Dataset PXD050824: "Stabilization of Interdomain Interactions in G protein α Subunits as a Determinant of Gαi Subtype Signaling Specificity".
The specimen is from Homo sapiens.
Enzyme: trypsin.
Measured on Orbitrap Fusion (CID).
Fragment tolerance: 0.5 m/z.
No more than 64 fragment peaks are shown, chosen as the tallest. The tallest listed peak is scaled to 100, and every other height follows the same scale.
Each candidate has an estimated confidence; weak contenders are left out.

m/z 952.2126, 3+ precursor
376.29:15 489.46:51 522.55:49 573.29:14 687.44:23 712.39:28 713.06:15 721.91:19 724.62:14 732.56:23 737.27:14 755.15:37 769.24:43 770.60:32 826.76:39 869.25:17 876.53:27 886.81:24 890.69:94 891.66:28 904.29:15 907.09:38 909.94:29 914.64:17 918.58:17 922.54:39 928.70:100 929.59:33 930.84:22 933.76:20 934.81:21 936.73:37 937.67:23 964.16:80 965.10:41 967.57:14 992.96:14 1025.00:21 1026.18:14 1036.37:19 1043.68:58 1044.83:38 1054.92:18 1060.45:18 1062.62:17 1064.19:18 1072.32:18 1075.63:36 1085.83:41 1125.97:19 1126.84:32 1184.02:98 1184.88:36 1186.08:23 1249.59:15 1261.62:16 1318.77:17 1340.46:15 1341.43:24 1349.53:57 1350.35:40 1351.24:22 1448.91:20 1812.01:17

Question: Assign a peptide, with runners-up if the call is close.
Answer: [TMT6plex]-QQSIK[TMT6plex]PGPELGGEFPVQDLK[TMT6plex], firm, 99%

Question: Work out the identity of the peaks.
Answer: 376.29 -> y1, 489.46 -> y2, 522.55 -> b5++, 573.29 -> b3, 712.39 -> b9++, 732.56 -> y4, 769.24 -> b10++, 890.69 -> b13++, 928.70 -> y6, 929.59 -> y6 isotope, 964.16 -> b14++, 1043.68 -> b5, 1044.83 -> b5 isotope, 1075.63 -> y7, 1184.02 -> b18++, 1249.59 -> y19++, 1261.62 -> y9, 1318.77 -> y10, 1812.01 -> y15